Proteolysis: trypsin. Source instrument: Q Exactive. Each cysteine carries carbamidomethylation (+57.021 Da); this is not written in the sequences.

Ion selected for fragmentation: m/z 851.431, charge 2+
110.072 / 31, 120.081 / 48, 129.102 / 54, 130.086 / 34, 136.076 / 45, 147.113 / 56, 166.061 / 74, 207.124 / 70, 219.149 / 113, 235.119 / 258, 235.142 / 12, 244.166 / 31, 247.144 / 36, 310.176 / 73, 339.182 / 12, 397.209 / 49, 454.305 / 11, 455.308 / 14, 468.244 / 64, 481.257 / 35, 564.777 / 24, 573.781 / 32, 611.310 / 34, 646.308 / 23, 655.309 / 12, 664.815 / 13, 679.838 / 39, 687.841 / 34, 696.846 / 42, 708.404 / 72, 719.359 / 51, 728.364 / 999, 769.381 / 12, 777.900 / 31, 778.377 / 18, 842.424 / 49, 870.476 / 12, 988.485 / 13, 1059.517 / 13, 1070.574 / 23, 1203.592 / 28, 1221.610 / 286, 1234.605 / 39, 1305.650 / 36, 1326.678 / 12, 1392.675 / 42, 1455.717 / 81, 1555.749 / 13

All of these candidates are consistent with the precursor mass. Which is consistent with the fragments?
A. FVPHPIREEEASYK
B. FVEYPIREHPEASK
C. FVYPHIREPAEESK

Result: A, FVPHPIREEEASYK.

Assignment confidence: 99%
Matched peaks:
- 110.07: immonium H
- 120.08: immonium F
- 129.10: y1-H2O+
- 130.09: y1-NH3+
- 136.08: immonium Y
- 147.11: y1+
- 207.12: int. PH-CO
- 219.15: a2+
- 235.12: int. PH
- 247.14: b2+
- 310.18: y2+
- 397.21: y3+
- 468.24: y4+
- 481.26: b4+
- 611.31: y10++
- 679.84: y11++
- 687.84: b12-H2O++
- 696.85: b12++
- 719.36: y12-H2O++
- 728.36: y12++
- 769.38: b13-H2O++
- 777.90: y13++
- 778.38: b13++
- 842.42: p-H2O++
- 1203.59: y10-H2O+
- 1221.61: y10+
- 1234.61: b10+
- 1305.65: b11+
- 1392.68: b12+
- 1455.72: y12+
- 1555.75: b13+